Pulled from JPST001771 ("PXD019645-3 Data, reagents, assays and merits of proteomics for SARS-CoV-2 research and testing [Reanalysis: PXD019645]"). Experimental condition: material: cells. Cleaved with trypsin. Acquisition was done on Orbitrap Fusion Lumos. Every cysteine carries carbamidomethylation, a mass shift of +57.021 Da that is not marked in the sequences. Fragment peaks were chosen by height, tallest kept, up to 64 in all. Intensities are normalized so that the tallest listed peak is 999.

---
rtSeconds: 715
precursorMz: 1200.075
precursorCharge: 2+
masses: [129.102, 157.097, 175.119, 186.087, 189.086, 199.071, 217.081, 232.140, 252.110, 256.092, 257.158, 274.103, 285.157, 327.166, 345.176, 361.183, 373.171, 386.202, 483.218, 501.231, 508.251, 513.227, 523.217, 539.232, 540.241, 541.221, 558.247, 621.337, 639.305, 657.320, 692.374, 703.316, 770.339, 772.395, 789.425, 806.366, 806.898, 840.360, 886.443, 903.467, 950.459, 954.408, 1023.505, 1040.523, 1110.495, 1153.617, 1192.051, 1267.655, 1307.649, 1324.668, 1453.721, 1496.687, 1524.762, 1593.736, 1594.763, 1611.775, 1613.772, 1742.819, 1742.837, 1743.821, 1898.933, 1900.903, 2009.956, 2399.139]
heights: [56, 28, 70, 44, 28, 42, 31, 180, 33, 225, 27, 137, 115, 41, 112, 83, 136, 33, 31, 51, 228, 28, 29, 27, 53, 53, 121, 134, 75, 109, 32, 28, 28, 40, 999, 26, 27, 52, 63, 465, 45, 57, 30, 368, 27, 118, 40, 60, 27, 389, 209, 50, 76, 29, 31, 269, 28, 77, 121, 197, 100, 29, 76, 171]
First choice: DTGVQGVMSAEGNLHNPALFEGR
Confidence: high, 99%
Molecular formula: C101H159N31O35S
Monoisotopic mass: 2398.1336 Da
Share of listed intensity explained: 87%
Cleavages seen: 21 of 22
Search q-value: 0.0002
Measured neutral mass: 2398.135 Da
Order not shown by the fragments: D1-T2
What each peak is: {"y1 +R": 175.119, "y2 +G": 232.140, "y3 +E": 361.183, "y4 +F": 508.251, "y5 +L": 621.337, "y6 +A": 692.374, "y7 +P": 789.425, "y8 +N": 903.467, "y9 +H": 1040.523, "y10 +L": 1153.617, "y11 +N": 1267.655, "y12 +G": 1324.668, "y13 +E": 1453.721, "y14 +A": 1524.762, "y15 +S": 1611.775, "y16 +M": 1742.819, "y18 +GV": 1898.933, "b2 +DT": 217.081, "b3 +G": 274.103, "b4 +V": 373.171, "b5 +Q": 501.231, "b6 +G": 558.247, "b7 +V": 657.320, "b15": 1496.687, "y7-NH3": 772.395, "y8-NH3": 886.443, "y9-NH3": 1023.505, "y12-NH3": 1307.649, "y15-NH3": 1594.763, "y19-NH3": 2009.956, "b2-H2O": 199.071, "b3-H2O": 256.092, "b5-H2O": 483.218, "b6-H2O": 540.241, "b6-NH3": 541.221, "b7-H2O": 639.305, "b8-H2O": 770.339, "a2": 189.086, "a4": 345.176, "precursor": 2399.139, "GV-CO internal": 129.102, "GV internal": 157.097, "QG internal": 186.087, "HN internal": 252.110, "GVQ internal": 285.157, "TGVQ internal": 386.202}